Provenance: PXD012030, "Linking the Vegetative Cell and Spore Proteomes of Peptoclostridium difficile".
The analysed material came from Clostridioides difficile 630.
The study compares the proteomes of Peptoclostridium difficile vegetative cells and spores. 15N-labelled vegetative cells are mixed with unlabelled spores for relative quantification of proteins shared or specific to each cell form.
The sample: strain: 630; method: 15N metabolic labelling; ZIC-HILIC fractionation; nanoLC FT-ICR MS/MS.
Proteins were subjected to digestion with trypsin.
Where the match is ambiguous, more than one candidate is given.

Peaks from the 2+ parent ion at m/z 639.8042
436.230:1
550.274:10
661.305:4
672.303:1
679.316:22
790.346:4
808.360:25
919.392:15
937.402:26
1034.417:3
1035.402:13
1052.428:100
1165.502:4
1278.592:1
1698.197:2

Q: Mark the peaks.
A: 436.230 (y3); 550.274 (y4); 679.316 (y5); 808.360 (y6); 937.402 (y7); 1052.428 (y8); 1165.502 (y9); 661.305 (y5-H2O); 790.346 (y6-H2O); 919.392 (y7-H2O); 1034.417 (y8-H2O); 1035.402 (y8-NH3); 1278.592 (precursor)

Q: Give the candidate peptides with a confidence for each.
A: LLDEEENNFR
Match probability: 99%
Also possible: -

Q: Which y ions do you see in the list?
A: y3, y4, y5, y6, y7, y8 and y9.

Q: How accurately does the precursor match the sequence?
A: Error +3.9 ppm vs. calculated m/z 639.8017.

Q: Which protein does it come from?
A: Formate--tetrahydrofolate ligase (fhs, Q189R2), residues 428 to 437.

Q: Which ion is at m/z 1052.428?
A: The peak at m/z 1052.428 is assigned to y8, which represents the last 8 residues (DEEENNFR), charge 1+.